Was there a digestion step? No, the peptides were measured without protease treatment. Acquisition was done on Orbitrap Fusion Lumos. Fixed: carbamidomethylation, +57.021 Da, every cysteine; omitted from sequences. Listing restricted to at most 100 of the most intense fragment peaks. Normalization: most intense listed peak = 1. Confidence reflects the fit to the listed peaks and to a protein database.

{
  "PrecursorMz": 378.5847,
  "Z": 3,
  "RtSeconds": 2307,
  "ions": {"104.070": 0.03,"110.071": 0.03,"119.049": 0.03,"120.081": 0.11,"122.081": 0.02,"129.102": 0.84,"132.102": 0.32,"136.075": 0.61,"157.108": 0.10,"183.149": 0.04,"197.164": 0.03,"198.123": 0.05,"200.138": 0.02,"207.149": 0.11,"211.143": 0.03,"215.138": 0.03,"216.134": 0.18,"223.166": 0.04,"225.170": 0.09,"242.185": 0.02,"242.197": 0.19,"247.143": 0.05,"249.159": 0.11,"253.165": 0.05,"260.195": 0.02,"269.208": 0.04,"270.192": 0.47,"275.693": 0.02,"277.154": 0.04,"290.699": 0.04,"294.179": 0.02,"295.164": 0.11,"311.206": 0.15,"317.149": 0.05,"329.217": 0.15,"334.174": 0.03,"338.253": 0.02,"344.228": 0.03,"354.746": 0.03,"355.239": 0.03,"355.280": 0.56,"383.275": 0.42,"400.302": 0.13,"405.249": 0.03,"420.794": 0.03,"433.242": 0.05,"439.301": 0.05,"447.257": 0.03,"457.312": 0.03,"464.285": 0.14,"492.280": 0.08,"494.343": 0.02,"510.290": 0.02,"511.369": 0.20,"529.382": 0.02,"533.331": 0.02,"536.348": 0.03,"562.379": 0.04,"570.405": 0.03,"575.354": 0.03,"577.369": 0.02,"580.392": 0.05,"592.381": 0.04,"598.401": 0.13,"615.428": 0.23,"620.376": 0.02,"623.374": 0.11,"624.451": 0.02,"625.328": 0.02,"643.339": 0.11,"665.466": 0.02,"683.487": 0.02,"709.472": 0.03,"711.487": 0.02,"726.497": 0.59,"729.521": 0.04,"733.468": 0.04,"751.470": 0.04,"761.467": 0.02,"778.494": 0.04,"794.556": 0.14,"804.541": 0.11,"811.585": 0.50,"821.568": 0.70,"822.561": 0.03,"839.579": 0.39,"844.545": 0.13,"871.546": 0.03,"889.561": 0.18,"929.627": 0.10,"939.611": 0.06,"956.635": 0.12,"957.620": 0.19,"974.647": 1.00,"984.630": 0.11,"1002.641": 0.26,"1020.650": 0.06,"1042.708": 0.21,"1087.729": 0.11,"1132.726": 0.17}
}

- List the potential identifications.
  RLLKSKLYL [99%]

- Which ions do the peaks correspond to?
  974.647 a8 | 821.568 b7-H2O | 136.075 immonium Y | 726.497 b6 | 355.280 a3 | 811.585 a7 | 270.192 b2 | 383.275 b3 | 839.579 b7 | 132.102 y1 | 1002.641 b8 | 511.369 b4 | 242.197 a2 | 216.134 KS internal | 329.217 LKS internal | 311.206 LKS-H2O internal | 598.401 b5 | 623.374 y5 | 295.164 y2 | 984.630 b8-H2O | 492.280 SKLY internal | 253.165 b2-NH3 | 198.123 KS-H2O internal | 580.392 b5-H2O | 290.699 b5-H2O++ | 751.470 y6 | 277.154 y2-H2O | 570.405 a5 | 405.249 KLY internal | 822.561 b7-NH3 | 709.472 b6-NH3 | 536.348 y4 | 457.312 LKSK internal | 354.746 b6-H2O++ | 344.228 KSK internal | 355.239 b6-NH3++ | 494.343 b4-NH3 | 242.185 LK internal

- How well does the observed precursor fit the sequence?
  We calculate m/z 378.5850, so the error is -0.8 ppm.